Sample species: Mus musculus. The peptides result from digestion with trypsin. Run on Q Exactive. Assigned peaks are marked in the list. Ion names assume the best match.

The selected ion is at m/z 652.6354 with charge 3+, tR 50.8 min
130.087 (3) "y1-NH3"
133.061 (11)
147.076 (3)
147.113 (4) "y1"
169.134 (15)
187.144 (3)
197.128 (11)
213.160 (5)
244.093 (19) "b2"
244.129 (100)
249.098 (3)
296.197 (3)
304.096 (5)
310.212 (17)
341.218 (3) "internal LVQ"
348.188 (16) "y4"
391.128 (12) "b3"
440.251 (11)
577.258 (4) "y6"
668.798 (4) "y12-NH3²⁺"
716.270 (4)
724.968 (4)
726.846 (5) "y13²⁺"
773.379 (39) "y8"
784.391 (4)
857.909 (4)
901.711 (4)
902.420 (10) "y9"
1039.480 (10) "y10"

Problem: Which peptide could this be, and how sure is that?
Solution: DQM[Oxidation]LVQWHEPVNDGGSK (prob. 99%)

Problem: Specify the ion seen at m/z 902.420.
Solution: For m/z 902.420, the assignment is y9: the last 9 residues (EPVNDGGSK), charge 1+.

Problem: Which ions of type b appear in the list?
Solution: b2 and b3.